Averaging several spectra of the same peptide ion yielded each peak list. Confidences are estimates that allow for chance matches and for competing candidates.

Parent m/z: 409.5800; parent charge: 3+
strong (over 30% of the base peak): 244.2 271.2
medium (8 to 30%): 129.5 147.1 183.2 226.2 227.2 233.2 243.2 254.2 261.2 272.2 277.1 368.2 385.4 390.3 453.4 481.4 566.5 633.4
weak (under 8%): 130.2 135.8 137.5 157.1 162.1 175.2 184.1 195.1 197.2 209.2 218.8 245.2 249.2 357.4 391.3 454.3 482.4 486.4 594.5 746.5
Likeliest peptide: RNPIIFEIPK
How sure: secure
Next best: none found
Formula: C58H95N15O14
Calculated monoisotopic mass: 1225.7183 Da
Residues the ladder does not order: R1-N2
Ions assigned: y_1 at 147.1; y_2-H2O at 226.2; y_2-NH3 at 227.2; a_2 at 243.2; y_2 at 244.2; b_2-NH3 at 254.2; b_2 at 271.2; y_3 at 357.4; b_3 at 368.2; a_4 at 453.4; b_4 at 481.4; b_4 iso1 at 482.4; y_4 at 486.4; b_5 at 594.5; y_5 at 633.4; y_6 at 746.5

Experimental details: The sample material stems from Zea mays. Fragmentation: HCD. Fragment masses are of low resolution, good to about 0.5 m/z.